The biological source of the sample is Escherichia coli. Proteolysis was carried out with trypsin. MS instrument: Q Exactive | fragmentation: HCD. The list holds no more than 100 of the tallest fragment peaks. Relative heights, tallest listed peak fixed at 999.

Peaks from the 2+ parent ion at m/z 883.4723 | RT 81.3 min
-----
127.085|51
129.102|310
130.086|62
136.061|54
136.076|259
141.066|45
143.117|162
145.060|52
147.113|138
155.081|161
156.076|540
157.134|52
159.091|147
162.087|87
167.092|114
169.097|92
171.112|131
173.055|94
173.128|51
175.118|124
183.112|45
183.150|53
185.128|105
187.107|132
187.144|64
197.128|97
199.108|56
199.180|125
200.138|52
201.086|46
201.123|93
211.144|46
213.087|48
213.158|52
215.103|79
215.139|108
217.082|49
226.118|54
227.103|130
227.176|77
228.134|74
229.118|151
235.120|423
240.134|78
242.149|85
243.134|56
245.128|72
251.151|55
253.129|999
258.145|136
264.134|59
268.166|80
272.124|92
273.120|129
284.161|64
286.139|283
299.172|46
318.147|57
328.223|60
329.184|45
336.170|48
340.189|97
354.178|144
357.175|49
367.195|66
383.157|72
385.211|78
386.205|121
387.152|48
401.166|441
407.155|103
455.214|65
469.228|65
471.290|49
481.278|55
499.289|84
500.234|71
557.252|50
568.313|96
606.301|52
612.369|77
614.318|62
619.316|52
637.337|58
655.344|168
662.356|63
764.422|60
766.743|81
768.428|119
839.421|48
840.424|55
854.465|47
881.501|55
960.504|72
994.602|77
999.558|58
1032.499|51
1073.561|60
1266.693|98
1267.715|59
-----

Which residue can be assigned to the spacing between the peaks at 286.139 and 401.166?
The match is aspartate (D): gap 115.027, residue mass 115.027.

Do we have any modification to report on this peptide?
No, none.

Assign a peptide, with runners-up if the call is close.
DGLDVGSQLLLSTLTPH
Probability correct: 99%

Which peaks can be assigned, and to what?
a2: 145.060
y1: 156.076
b2: 173.055
y2-H2O: 235.120
y2: 253.129
a3: 258.145
internal DVG: 272.124
internal GSQ: 273.120
b3: 286.139
internal SQL: 329.184
y3-H2O: 336.170
y3: 354.178
b4-H2O: 383.157
internal GLDV: 385.211
internal GSQL: 386.205
b4: 401.166
b5: 500.234
b6: 557.252
y5: 568.313
y6-H2O: 637.337
y6: 655.344
y7: 768.428
y8: 881.501
y9: 994.602
y12: 1266.693

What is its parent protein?
Ribosomal RNA small subunit methyltransferase C (rsmC, Q8X510), residues 179 to 195.